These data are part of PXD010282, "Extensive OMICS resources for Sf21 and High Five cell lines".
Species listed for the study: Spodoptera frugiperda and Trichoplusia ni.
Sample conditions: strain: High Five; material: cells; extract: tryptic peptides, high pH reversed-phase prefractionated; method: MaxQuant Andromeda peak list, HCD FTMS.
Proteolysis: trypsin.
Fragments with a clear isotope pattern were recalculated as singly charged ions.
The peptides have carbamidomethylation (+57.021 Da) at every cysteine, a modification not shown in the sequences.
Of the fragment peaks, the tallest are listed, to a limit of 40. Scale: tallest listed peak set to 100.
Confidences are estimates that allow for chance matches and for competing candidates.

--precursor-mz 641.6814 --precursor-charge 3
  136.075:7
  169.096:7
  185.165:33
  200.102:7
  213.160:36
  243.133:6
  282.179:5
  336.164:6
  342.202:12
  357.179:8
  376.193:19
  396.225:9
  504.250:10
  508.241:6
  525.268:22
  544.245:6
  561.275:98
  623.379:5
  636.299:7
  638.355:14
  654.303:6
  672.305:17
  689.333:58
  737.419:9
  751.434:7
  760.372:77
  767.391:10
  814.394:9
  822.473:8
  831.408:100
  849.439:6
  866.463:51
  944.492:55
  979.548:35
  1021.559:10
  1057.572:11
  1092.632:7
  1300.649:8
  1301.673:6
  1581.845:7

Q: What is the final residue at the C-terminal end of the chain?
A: Arginine, symbol R.

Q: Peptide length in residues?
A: It contains 19 residues.

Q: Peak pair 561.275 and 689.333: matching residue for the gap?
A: Gap 128.058: glutamine (Q), residue mass 128.059.

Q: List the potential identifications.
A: VLEPALNELLAAQGQGSGR (confidence 0.99)

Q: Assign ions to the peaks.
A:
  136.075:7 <none>
  169.096:7 <internal PA>
  185.165:33 <a2+>
  200.102:7 <internal AQ>
  213.160:36 <b2+>
  243.133:6 <internal LE>
  282.179:5 <internal PAL>
  336.164:6 <y7-H2O++>
  342.202:12 <b3+>
  357.179:8 <internal LNE>
  376.193:19 <y4+>
  396.225:9 <internal PALN>
  504.250:10 <y5+>
  508.241:6 <none>
  525.268:22 <internal PALNE>
  544.245:6 <y6-NH3+>
  561.275:98 <y6+>
  623.379:5 <b6+>
  636.299:7 <none>
  638.355:14 <internal PALNEL>
  654.303:6 <none>
  672.305:17 <y7-NH3+>
  689.333:58 <y7+>
  737.419:9 <b7+>
  751.434:7 <none>
  760.372:77 <y8+>
  767.391:10 <none>
  814.394:9 <none>
  822.473:8 <none>
  831.408:100 <y9+>
  849.439:6 <b8-NH3+>
  866.463:51 <b8+>
  944.492:55 <y10+>
  979.548:35 <b9+>
  1021.559:10 <none>
  1057.572:11 <y11+>
  1092.632:7 <b10+>
  1300.649:8 <none>
  1301.673:6 <none>
  1581.845:7 <y16+>